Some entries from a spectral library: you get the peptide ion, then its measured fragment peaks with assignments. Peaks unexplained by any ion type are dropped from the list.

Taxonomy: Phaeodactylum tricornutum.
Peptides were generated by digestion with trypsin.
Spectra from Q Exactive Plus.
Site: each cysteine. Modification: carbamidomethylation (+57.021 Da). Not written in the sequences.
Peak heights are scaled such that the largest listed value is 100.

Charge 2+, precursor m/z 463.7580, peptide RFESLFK
84.045,15(imm. E-H2O) 84.081,44(imm. K-NH3) 86.097,100(imm. L/I) 101.108,4(imm. K)
102.055,9(imm. E) 112.087,4(imm. R-NH3) 120.081,88(imm. F) 129.102,54(y1-H2O)
130.086,38(y1-NH3) 147.113,42(y1) 173.128,6(SL-CO internal) 201.123,5(SL internal)
276.170,4(y2-H2O) 294.180,13(y2) 433.219,6(b3) 502.239,4(b4-H2O)
503.227,3(b4-NH3) 520.250,19(b4) 605.339,26(a5) 633.334,28(b5)
752.407,17(a6) 780.402,9(b6)
Estimated confidence: 98%

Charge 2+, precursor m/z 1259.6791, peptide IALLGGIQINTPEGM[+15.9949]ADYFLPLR
175.117,39(y1) 185.127,44(b2) 228.132,33(IN internal) 242.148,13(IQ internal)
298.210,55(b3) 341.215,25(LLGG internal) 355.232,9(IQI internal) 356.188,12(QIN internal)
385.253,100(y3) 412.253,53(GIQI internal) 469.273,23(IQIN internal) 497.342,28(a6)
498.339,35(y4) 525.333,56(b6) 610.426,11(a7) 638.418,19(b7)
766.478,21(b8) 808.467,58(y6) 879.561,8(b9) 923.489,8(y7)
1134.583,28(y10-CH4SO) 1198.582,7(y10) 1360.686,93(y12-CH4SO) 1424.669,67(y12)
1525.728,13(y13) 1575.768,58(y14-CH4SO) 1622.744,14(y14-NH3) 1639.774,52(y14)
1752.850,20(y15) 1816.918,31(y16-CH4SO) 1863.877,12(y16-NH3) 1880.900,25(y16)
Estimated confidence: 99%

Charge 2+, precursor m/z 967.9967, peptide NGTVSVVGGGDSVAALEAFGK
147.112,16(y1) 159.076,10(GT internal) 172.071,16(b2) 173.128,11(TV-CO internal)
187.107,13(y2-NH3) 201.122,15(TV internal) 204.133,19(y2) 255.108,100(b3-H2O)
273.118,33(b3) 351.202,21(y3) 354.176,44(b4-H2O) 372.187,11(b4)
422.241,26(y4) 441.209,26(b5-H2O) 442.196,11(b5-NH3) 533.268,9(y5-H2O)
540.279,21(b6-H2O) 551.281,30(y5) 664.363,29(y6) 735.404,28(y7)
806.438,30(y8) 992.538,18(y10) 1164.576,13(y12) 1221.608,25(y13)
1278.627,73(y14) 1377.693,55(y15) 1563.799,25(y17)
Estimated confidence: 99%

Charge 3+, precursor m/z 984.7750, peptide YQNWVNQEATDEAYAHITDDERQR
243.106,15(QN internal) 273.133,23(NW-CO internal) 275.102,23(b2-NH3) 292.128,79(b2)
294.661,6(y4++) 301.129,22(NW internal) 303.173,6(y2) 400.195,13(NWV internal)
406.170,41(b3) 459.274,6(y3) 460.206,15(y7++) 564.253,20(a4)
575.218,6(b4-NH3) 585.277,13(y9++) 588.317,48(y4) 592.242,13(b4)
620.795,13(y10++) 703.339,32(y5) 737.844,12(y12++) 738.342,12(y12++ M+1)
793.854,13(y13-NH3++) 802.371,56(y13++) 901.404,6(y7-H2O) 902.411,10(y7-NH3)
910.403,16(y15++) 937.408,6(y16-NH3++) 945.929,40(y16++) 1001.932,15(y17-NH3++)
1010.453,29(y17++) 1065.974,27(y18-NH3++) 1074.469,17(y18++) 1122.481,12(y19-H2O++)
1122.995,32(y19-NH3++) 1131.500,100(y19++) 1172.025,6(y20-H2O++) 1172.522,20(y20-NH3++)
1181.037,66(y20++) 1265.573,5(y21-NH3++) 1274.078,36(y21++) 1322.566,11(y22-NH3++)
1331.103,38(y22++) 1332.574,15(b11-NH3) 1603.713,6(y13)
Estimated confidence: 99%